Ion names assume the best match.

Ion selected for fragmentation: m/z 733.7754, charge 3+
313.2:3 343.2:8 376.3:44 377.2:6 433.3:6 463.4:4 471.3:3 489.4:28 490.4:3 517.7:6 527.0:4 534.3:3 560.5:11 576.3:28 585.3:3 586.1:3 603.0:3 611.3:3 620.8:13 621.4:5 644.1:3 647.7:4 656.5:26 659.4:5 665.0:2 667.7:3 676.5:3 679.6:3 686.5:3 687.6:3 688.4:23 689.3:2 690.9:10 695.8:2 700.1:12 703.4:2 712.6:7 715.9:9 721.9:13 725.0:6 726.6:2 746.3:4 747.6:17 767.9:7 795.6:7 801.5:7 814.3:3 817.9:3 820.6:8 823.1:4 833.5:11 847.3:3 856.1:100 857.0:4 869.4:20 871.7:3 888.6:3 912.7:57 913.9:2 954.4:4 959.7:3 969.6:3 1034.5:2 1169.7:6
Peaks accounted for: {"856.1": "b16(2+)", "912.7": "b17(2+)", "376.3": "y1", "489.4": "y2", "576.3": "b10-H2O(2+)", "656.5": "b12(2+)", "688.4": "y4", "747.6": "b14-H2O(2+)", "620.8": "b11(2+)", "700.1": "b13(2+)", "560.5": "y3", "690.9": "b13-H2O(2+)", "820.6": "b15(2+)", "343.2": "b1", "801.5": "y5", "795.6": "b6", "377.2": "y1 iso1", "1169.7": "b10", "659.4": "y11(2+)", "888.6": "y6", "959.7": "y7", "490.4": "y2 iso1", "969.6": "b8", "689.3": "y4 iso1"}
Candidates, best first: {"[TMT6plex]-LPGGQLSSTVAASLQALK[TMT6plex]": "high"}
Formula: C92[13C]8H173N23[15N]2O29; Precursor error: +0.2 ppm; Explained intensity: 70%; Bonds covered: 12 of 17; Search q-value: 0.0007; Protein: HEAT repeat-containing protein 5A (HEATR5A, Q86XA9); Position in protein: 1764-1781; Organism: Homo sapiens; Observed mass: 2198.304 Da; Residues the ladder does not order: P2-L6, T9-V10

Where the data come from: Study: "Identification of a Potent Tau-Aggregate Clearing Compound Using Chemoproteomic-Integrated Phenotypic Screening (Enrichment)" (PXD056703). Source species: Homo sapiens. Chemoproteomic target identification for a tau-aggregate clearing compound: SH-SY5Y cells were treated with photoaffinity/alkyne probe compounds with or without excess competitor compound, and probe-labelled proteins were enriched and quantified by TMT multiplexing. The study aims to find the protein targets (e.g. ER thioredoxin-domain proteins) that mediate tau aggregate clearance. Sample conditions: strain: SH-SY5Y; material: cell lysate; extract: streptavidin enrichment of probe-labelled proteins. Proteolytic enzyme: trypsin. Fragmentation: CID; instrument: Orbitrap Fusion Lumos. Fragments were measured at unit resolution, so match them within 0.5 m/z.